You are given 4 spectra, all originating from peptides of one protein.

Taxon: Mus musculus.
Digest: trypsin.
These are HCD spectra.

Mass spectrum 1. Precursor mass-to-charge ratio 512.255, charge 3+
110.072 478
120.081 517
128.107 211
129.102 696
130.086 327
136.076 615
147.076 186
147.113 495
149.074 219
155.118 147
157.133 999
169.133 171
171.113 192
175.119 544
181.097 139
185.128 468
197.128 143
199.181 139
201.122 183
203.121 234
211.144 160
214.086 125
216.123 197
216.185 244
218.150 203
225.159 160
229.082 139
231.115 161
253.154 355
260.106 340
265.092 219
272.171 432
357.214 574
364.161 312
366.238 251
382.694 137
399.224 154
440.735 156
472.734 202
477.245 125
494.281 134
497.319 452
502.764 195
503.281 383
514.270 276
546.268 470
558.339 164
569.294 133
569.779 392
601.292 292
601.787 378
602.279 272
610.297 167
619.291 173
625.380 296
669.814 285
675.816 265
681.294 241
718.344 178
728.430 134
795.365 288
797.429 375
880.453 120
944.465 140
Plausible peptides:
#1 ALMQFM[+15.9949]GDQPKPR (0.99)
Annotation: 120.081 (imm. F), 157.133 (a(2)), 175.119 (y(1)), 185.128 (b(2)), 272.171 (y(2)), 440.735 (y(8)-CH4SO++), 472.734 (y(8)++), 497.319 (y(4)), 514.270 (y(9)-CH4SO++), 546.268 (y(9)++), 601.292 (y(10)-H2O++), 601.787 (y(10)-NH3++), 610.297 (y(10)++), 625.380 (y(5)), 675.816 (y(11)++), 797.429 (y(7)), 944.465 (y(8))

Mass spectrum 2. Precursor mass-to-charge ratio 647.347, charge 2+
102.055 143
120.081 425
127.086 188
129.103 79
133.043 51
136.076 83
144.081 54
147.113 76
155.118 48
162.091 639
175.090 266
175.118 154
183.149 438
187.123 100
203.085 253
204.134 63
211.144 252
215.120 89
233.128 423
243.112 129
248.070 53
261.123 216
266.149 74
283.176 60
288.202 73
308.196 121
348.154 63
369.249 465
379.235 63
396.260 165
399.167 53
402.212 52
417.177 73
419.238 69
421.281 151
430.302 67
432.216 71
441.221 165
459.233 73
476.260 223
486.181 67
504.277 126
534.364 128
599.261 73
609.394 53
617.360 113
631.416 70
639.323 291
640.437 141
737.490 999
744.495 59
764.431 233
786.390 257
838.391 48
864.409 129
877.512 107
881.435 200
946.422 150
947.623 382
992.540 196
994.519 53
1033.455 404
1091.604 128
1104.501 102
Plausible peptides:
#1 AMVDLFLSELR (0.99)
Annotation: 102.055 (imm. E), 120.081 (imm. F), 175.090 (a(2)), 175.118 (y(1)), 203.085 (b(2)), 288.202 (y(2)), 399.167 (b(4)-H2O), 417.177 (b(4)), 504.277 (y(4)), 617.360 (y(5)), 764.431 (y(6)), 877.512 (y(7)), 992.540 (y(8)), 1091.604 (y(9))

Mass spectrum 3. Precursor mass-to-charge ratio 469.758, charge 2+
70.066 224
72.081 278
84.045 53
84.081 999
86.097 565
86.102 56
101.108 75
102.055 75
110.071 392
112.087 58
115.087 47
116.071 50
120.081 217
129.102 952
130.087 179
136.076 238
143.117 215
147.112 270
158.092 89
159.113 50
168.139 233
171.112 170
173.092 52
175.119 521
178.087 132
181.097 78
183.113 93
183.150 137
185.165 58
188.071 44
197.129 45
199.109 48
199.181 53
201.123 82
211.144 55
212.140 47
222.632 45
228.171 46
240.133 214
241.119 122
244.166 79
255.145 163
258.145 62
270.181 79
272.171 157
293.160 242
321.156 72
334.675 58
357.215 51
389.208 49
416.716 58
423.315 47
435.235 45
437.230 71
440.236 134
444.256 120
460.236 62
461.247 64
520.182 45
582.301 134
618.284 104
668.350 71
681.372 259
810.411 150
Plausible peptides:
#1 KEVFYPR (0.99)
Annotation: 70.066 (imm. P), 72.081 (imm. V), 84.045 (imm. E-H2O), 84.081 (imm. K-NH3), 101.108 (a(1)), 102.055 (imm. E), 112.087 (imm. R-NH3), 120.081 (imm. F), 136.076 (imm. Y), 158.092 (y(1)-NH3), 175.119 (y(1)), 240.133 (b(2)-H2O), 241.119 (b(2)-NH3), 255.145 (y(2)-NH3), 258.145 (b(2)), 272.171 (y(2)), 357.215 (b(3)), 435.235 (y(3)), 461.247 (precursor-NH3++), 582.301 (y(4)), 681.372 (y(5)), 810.411 (y(6))

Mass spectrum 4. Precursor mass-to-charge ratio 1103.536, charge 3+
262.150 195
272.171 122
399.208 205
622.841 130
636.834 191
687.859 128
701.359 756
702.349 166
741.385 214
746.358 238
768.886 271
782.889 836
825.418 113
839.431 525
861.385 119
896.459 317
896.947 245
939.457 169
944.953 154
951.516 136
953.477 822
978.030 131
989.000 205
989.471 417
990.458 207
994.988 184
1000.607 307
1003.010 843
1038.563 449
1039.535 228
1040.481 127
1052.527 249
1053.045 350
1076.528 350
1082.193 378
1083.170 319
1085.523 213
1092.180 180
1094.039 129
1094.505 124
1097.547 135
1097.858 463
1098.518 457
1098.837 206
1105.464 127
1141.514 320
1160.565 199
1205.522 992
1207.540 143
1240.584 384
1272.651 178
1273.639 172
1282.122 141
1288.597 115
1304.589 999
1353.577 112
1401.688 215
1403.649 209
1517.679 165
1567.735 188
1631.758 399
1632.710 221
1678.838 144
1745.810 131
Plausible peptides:
#1 GEGELVRPLSPHEYINNVVTDQDM[+15.9949]SLHSR (0.99)
Annotation: 262.150 (y(2)), 399.208 (y(3)), 636.834 (b(12)++), 701.359 (b(13)++), 741.385 (b(7)), 746.358 (y(6)), 782.889 (b(14)++), 839.431 (b(15)++), 861.385 (y(7)), 896.459 (b(16)++), 944.953 (b(17)-NH3++), 951.516 (b(9)), 953.477 (b(17)++), 1003.010 (b(18)++), 1038.563 (b(10)), 1052.527 (b(19)++), 1082.193 (precursor-CH4SO+++), 1097.547 (precursor-H2O+++), 1097.858 (precursor-NH3+++), 1141.514 (y(10)-CH4SO), 1160.565 (b(21)++), 1205.522 (y(10)), 1240.584 (y(11)-CH4SO), 1272.651 (b(12)), 1282.122 (b(23)++), 1304.589 (y(11)), 1401.688 (b(13)), 1403.649 (y(12)), 1517.679 (y(13)), 1567.735 (b(28)++), 1631.758 (y(14))

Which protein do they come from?
Myosin XVB (Myo15b, I7HPW8).